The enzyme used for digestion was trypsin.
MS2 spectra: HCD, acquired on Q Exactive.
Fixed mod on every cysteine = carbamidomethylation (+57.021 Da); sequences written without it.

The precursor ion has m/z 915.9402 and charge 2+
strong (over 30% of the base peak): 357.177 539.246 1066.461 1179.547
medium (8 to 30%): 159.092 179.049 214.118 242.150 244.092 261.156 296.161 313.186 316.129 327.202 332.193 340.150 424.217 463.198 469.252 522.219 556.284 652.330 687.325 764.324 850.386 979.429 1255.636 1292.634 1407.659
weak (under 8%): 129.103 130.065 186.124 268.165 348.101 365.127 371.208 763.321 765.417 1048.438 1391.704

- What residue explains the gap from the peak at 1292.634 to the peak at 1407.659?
  Difference 115.025, in line with aspartate (D) (residue mass 115.027).

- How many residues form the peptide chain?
  Number of residues: 17.

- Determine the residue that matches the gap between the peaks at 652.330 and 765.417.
  The two peaks differ by 113.087; this matches leucine or isoleucine (L/I), residue mass 113.084.

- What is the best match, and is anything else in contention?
  [-17.0265]-QALQDLLSEYMSHAGGK (confident, 99%)

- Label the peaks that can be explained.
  {"539.246": "b5", "1066.461": "y10", "1179.547": "y11", "357.177": "internal-LQD", "652.330": "b6", "244.092": "internal-QD", "850.386": "y8", "296.161": "b3", "556.284": "y6", "1292.634": "y12", "424.217": "b4", "261.156": "y3", "687.325": "y7", "979.429": "y9", "1407.659": "y13", "332.193": "y4", "469.252": "y5", "242.150": "internal-LQ", "313.186": "internal-ALQ", "522.219": "b5-NH3", "268.165": "a3", "129.103": "y1-H2O", "186.124": "y2-H2O", "765.417": "b7"}

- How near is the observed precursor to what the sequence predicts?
  Against the calculated m/z of 915.9382, the error is +2.2 ppm.